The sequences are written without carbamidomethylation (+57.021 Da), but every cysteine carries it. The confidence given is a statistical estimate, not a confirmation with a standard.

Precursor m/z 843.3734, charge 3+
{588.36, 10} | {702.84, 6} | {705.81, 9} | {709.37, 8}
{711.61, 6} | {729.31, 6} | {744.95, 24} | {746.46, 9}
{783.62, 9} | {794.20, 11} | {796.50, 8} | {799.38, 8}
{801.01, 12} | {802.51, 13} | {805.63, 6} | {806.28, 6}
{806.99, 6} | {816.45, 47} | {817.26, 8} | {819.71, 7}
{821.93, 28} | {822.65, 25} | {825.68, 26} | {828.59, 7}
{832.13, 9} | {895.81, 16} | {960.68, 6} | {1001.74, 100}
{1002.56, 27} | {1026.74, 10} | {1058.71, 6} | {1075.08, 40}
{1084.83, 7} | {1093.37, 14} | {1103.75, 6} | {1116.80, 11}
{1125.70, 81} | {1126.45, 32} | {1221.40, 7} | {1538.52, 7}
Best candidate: M(ox)MTM(ox)PDADGAADSNKGSLDTGSVPK, probability 45%; MM(ox)TM(ox)PDADGAADSNKGSLDTGSVPK, probability 40%
Positional isomers that this scan does not fully resolve.
Protein: Paraflagellar rod component (Tb08.30K1.530, Q57TU7) | Position in protein: 563-587 | Protein's organism: Trypanosoma brucei
Fragment ions under the best match: 588.36 -> y6, 702.84 -> y14++, 729.31 -> y15-H2O++, 799.38 -> y8-NH3, 802.51 -> y17++, 816.45 -> y8, 817.26 -> y8 M+1, 895.81 -> y19++, 960.68 -> y10, 1001.74 -> y21++, 1075.08 -> y22++, 1093.37 -> b22++, 1125.70 -> y23++, 1221.40 -> b12-H2O

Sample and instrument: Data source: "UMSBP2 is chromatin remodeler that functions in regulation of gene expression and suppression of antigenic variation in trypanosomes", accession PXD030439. Organism(s): Trypanosoma brucei. The sample: material: cell lysate; treatment: affinity pull-down with TbUMSBP2 bait; extract: high-salt eluate, SDS-PAGE gel band, tryptic digest. Digestion was done with trypsin. These are CID spectra acquired on LTQ Orbitrap. Fragments were measured at unit resolution, so match them within 0.5 m/z.